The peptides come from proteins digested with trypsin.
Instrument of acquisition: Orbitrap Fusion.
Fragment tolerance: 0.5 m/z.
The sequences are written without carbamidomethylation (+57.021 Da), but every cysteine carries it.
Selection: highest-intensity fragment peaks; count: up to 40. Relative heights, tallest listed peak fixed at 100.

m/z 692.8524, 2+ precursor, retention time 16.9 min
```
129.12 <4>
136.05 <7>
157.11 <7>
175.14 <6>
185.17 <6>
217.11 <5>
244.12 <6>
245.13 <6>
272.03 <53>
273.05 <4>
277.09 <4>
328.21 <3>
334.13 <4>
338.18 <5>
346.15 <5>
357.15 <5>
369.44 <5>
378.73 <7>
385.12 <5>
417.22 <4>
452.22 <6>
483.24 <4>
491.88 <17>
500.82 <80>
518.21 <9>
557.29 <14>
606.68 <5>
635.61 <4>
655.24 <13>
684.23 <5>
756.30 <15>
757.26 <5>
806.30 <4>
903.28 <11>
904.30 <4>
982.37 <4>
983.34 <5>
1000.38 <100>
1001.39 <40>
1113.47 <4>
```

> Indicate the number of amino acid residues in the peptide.
The peptide has 13 residues.

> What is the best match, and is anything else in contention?
GDVLPFTHTNGAR, very high

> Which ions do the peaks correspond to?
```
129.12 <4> [?]
136.05 <7> [?]
157.11 <7> [y1-18]
175.14 <6> [y1]
185.17 <6> [?]
217.11 <5> [?]
244.12 <6> [a3]
245.13 <6> [?]
272.03 <53> [b3]
273.05 <4> [?]
277.09 <4> [?]
328.21 <3> [y6^2]
334.13 <4> [?]
338.18 <5> [?]
346.15 <5> [?]
357.15 <5> [a4]
369.44 <5> [?]
378.73 <7> [y7^2]
385.12 <5> [b4]
417.22 <4> [y4]
452.22 <6> [y8^2]
483.24 <4> [?]
491.88 <17> [y9-18^2]
500.82 <80> [y9^2]
518.21 <9> [y5]
557.29 <14> [y10^2]
606.68 <5> [y11^2]
635.61 <4> [?]
655.24 <13> [y6]
684.23 <5> [?]
756.30 <15> [y7]
757.26 <5> [y7+i]
806.30 <4> [?]
903.28 <11> [y8]
904.30 <4> [y8+i]
982.37 <4> [y9-18]
983.34 <5> [y9-17]
1000.38 <100> [y9]
1001.39 <40> [y9+i]
1113.47 <4> [y10]
```

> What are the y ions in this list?
y1, y4, y5, y6, y7, y8, y9, y10 and y11.